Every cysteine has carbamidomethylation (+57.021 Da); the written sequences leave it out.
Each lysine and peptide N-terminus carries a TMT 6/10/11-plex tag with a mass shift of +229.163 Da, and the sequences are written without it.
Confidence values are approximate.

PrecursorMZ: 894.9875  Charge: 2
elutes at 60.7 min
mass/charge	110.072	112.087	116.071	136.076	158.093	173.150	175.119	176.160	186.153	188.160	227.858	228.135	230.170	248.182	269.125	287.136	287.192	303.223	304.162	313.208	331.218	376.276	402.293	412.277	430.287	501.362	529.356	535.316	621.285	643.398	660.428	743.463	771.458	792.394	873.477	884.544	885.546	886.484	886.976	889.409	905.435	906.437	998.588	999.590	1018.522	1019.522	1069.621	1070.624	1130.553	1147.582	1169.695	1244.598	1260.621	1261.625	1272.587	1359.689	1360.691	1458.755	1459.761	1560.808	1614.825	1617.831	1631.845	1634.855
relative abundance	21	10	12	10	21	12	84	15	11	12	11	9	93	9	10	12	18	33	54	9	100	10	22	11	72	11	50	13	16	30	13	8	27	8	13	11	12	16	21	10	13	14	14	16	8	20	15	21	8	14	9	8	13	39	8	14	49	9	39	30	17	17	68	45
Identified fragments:
112.09 immonium R-NH3
158.09 y(1)-NH3
175.12 y(1)
228.14 internal LN
230.17 intact tag
287.14 y(2)-NH3
303.22 a(1)
304.16 y(2)
331.22 b(1)
402.29 a(2)
412.28 b(2)-H2O
430.29 b(2)
501.36 a(3)
529.36 b(3)
621.29 y(5)
643.40 b(4)
743.46 a(5)
771.46 b(5)
884.54 b(6)
905.44 y(8)
906.44 y(8) isotope
998.59 b(7)
999.59 b(7) isotope
1018.52 y(9)
1069.62 b(8)
1260.62 y(11)
1359.69 y(12)
1458.76 y(13)
Potential peptides:
  TVVNQLNAVSTEER | confident
Mass error: +1.3 ppm
Explained intensity: 54%
Protein match: AT02348p (UQCR-C2, Q9VV75)
Residues: 150-163
Species: Drosophila melanogaster
Precursor neutral mass: 1787.960 Da

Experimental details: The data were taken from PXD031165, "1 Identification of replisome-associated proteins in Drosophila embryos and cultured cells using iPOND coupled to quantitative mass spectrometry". Biological source: Drosophila melanogaster. The sample: extract: iPOND streptavidin pull-down of EdU-labelled nascent chromatin; multiplexed conditions: EdU pulse and thymidine chase replicates. The proteins underwent trypsin digestion. The data were collected using HCD fragmentation.